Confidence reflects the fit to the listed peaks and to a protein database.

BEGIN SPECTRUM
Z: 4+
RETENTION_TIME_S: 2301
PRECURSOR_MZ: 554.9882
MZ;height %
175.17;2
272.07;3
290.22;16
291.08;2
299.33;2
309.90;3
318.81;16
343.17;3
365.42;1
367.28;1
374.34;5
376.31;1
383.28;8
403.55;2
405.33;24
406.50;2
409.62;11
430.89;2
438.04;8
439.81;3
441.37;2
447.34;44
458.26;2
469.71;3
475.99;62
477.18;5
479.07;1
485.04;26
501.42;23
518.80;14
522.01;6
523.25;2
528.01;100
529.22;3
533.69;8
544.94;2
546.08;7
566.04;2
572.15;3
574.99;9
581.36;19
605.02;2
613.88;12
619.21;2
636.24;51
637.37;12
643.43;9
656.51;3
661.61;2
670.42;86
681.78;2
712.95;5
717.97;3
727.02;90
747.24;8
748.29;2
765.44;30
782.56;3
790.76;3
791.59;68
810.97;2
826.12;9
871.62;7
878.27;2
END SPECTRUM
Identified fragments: 175.17 y1 +R, 290.22 y2 +D, 405.33 y3 +D, 475.99 y4 +A, 636.24 y5 +C(+57.02), 318.81 y5++, 765.44 y6 +E, 383.28 y6++, 439.81 y7++ +L, 613.88 b8++, 409.62 b8+++, 670.42 b9++ +L, 447.34 b9+++, 727.02 b10++ +L, 485.04 b10+++, 791.59 b11++ +E, 871.62 b12++ +C(+57.02), 581.36 b12+++, 643.43 b14+++ +AD, 747.24 y6-H2O, 717.97 b10-H2O++, 782.56 b11-H2O++, 528.01 b6++ or b11+++, 406.50 y3 isotope, 477.18 y4 isotope, 637.37 y5 isotope, 748.29 y6-H2O isotope
Possible peptides:
1) (+229.16)-HTEC(+57.02)C(+57.02)HGDLLEC(+57.02)ADDR, very strong
Modified residues: a TMT 6/10/11-plex tag on the N-terminus, carbamidomethylation on C4, carbamidomethylation on C5 and carbamidomethylation on C12
Matched intensity: 83%
Cleavages seen: 8 of 15
Cleavage: one end was not made by the enzyme
Stretches of unproven order: H1-D8

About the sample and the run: The biological source of the sample is Homo sapiens. Recorded for this sample: material: bronchoalveolar lavage fluid supernatant; mixed groups: active TB pretreatment and end of treatment in one TMT set; extract: albumin and IgG depleted, C18 StageTip fractionated peptides; fraction: fraction 1. The proteins were cleaved with trypsin. Recorded with CID fragmentation (instrument: Orbitrap Fusion Lumos). Fragment tolerance: 0.5 m/z.